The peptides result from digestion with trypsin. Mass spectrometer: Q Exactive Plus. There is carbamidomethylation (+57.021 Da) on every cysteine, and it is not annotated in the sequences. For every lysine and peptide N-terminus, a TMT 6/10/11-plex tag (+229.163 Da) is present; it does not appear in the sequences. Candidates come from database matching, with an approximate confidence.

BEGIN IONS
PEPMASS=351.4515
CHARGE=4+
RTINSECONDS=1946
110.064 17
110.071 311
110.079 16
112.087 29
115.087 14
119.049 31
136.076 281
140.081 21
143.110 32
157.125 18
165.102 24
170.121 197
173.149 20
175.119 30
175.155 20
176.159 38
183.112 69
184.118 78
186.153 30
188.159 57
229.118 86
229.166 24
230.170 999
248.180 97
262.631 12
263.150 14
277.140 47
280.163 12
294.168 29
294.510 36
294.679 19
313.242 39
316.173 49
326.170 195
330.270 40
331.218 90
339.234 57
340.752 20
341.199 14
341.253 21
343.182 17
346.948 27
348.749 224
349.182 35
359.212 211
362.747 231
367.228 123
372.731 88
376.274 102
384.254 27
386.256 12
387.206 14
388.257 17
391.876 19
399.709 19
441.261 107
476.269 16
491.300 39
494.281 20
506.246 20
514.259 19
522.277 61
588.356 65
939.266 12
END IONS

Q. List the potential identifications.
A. EYHRPDK
Match confidence: 99%

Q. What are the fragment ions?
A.
  110.071 Imm-H
  112.087 Imm-R-NH3
  136.076 Imm-Y
  230.170 whole tag
  294.510 y5 3+
  294.679 y3 2+
  331.218 a1
  343.182 b6 3+
  346.948 precursor-H2O 4+
  359.212 b1
  372.731 y4 2+
  376.274 y1
  399.709 b4-NH3 2+
  441.261 y5 2+
  491.300 y2
  494.281 a2
  506.246 internal HRPD
  514.259 b6 2+
  522.277 b2
  588.356 y3

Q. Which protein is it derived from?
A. Complement component 5 (C5, A0A0F6QMJ3), residues 1495 to 1501.